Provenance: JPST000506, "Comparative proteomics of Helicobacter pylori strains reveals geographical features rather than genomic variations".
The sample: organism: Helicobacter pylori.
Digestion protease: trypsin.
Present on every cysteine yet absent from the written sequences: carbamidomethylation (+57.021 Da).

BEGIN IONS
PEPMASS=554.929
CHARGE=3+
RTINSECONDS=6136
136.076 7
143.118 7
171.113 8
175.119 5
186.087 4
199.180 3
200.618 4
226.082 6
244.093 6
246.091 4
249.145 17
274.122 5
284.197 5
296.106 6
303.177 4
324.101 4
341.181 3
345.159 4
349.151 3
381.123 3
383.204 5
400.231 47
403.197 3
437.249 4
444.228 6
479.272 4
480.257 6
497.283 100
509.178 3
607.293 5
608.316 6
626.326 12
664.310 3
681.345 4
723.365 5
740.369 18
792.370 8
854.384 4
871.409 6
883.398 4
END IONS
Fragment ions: [(175.119, "y1+"), (303.177, "y3+"), (400.231, "y4+"), (200.618, "y4++"), (497.283, "y5+"), (249.145, "y5++"), (626.326, "y6+"), (740.369, "y7+"), (871.409, "y8+"), (171.113, "b2+"), (284.197, "b3+"), (444.228, "b4+"), (607.293, "b5+"), (664.310, "b6+"), (792.370, "b7+"), (383.204, "y4-NH3+"), (480.257, "y5-NH3+"), (608.316, "y6-H2O+"), (854.384, "y8-NH3+"), (143.118, "a2+"), (186.087, "int GQ"), (226.082, "int NE-H2O"), (244.093, "int NE"), (246.091, "int MN"), (274.122, "int LC"), (296.106, "int CY-CO"), (324.101, "int CY"), (345.159, "int ALC"), (349.151, "int YGQ"), (381.123, "int CYG"), (509.178, "int CYGQ"), (136.076, "Imm-Y")]
Proposed sequence: VALCYGQMNEPPGAR
Conf.: firm
PTMs: only the fixed ones; Formula: C70H111N21O22S2; Monoisotopic mass: 1661.7654 Da; Intensity explained: 92%; Bond coverage: 12 of 14; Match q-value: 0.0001; Order not shown by the fragments: V1-A2, G13-A14